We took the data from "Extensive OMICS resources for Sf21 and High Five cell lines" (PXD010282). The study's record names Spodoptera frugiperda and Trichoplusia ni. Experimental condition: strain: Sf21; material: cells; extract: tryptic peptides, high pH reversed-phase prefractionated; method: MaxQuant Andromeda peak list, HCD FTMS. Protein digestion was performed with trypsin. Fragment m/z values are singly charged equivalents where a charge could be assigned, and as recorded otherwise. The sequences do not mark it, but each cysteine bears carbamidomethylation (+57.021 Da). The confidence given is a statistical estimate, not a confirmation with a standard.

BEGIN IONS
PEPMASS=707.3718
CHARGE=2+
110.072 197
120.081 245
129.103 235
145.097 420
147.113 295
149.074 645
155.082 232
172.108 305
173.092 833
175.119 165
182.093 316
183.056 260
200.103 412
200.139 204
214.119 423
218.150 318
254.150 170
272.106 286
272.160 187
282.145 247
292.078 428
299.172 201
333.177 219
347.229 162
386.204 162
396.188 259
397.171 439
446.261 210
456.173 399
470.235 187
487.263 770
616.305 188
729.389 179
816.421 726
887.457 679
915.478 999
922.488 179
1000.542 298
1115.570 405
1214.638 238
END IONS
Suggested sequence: QAVDLASLEPNTR
Confidence: confident, 99%
Other candidates: n/a
Modified residues: none | Precursor mass error: +2.2 ppm | Cleavages seen: 9 of 12 | Measured neutral mass: 1412.729 Da
Identified fragments: 172.108 (a2), 175.119 (y1), 182.093 (b2-H2O), 200.103 (b2), 254.150 (LAS-H2O internal), 272.160 (LAS internal), 282.145 (b3-NH3), 299.172 (b3), 396.188 (b4-H2O), 397.171 (b4-NH3), 470.235 (y4-NH3), 487.263 (y4), 616.305 (y5), 729.389 (y6), 816.421 (y7), 887.457 (y8), 1000.542 (y9), 1115.570 (y10), 1214.638 (y11)